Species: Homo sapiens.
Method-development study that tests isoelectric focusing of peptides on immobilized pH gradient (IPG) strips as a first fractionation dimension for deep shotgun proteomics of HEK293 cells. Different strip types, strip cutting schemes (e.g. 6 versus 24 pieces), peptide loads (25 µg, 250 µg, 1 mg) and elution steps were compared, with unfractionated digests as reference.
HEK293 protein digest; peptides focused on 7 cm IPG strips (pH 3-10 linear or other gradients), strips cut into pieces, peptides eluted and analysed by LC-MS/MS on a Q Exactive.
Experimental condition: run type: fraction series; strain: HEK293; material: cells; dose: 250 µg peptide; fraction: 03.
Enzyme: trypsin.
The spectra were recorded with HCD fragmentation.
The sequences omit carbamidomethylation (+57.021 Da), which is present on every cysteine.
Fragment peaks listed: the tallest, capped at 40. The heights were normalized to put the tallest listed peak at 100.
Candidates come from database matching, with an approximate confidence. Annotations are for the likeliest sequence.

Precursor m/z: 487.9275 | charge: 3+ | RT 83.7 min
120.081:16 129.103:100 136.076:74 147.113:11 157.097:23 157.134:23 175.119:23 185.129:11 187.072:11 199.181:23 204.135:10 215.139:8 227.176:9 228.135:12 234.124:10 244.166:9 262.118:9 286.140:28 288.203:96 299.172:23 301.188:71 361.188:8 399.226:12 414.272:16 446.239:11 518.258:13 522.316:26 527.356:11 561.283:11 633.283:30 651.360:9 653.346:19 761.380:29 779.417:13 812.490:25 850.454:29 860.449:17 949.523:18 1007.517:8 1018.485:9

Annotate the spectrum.
120.081 (immonium F), 129.103 (a2), 157.097 (b2), 157.134 (int. AI-CO), 175.119 (y1), 185.129 (int. AI), 228.135 (b3), 234.124 (int. NF-CO), 262.118 (int. NF), 288.203 (y2), 299.172 (int. AIN), 361.188 (int. NFV), 446.239 (int. AINF), 518.258 (y4), 561.283 (y9^2), 633.283 (y5), 653.346 (y11^2), 761.380 (y6), 860.449 (y7), 1007.517 (y8)

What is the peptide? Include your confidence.
GVAINFVKN[Deamidated]DDIR
Certainty: confident
Could also be: none

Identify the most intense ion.
m/z 129.103 is labelled a2, which refers to the first 2 residues (GV), charge 1+, minus CO.

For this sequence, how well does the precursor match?
Theoretical m/z 487.9281; mass error -1.1 ppm.

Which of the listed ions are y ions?
y1, y2, y4, y5, y6, y7, y8, y9 and y11.

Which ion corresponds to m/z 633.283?
The m/z 633.283 peak is y5, meaning the last 5 residues (NDDIR), charge 1+.